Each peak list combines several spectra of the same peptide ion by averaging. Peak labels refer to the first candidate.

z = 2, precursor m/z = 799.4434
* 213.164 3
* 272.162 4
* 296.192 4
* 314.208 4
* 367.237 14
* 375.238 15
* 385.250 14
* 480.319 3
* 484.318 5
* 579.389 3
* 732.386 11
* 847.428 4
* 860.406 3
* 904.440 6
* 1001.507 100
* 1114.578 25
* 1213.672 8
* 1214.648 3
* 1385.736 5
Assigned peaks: y(3) +SLR (375.238); y(6) +EID (732.386); y(7) +D (847.428); y(8) +G (904.440); y(9) +P (1001.507); y(10) +L (1114.578); y(11) +V (1213.672); y(13) +TA (1385.736); b(2) +LV (213.164); b(3) +T (314.208); b(4) +A (385.250); b(5) +V (484.318); b(3)-H2O (296.192); b(4)-H2O (367.237); b(6)-H2O (579.389); internal-VTA (272.162)
Call: LVTAVLPGDEIDSLR (99%)
Theoretical neutral mass: 1596.8723 Da
Explained intensity: 96%
Backbone bonds with an ion: 9 of 14
Residues whose order the peaks leave open: L1-V2, E10-D12, S13-R15

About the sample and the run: Species of origin: Zea mays. Peptides were fragmented with CID.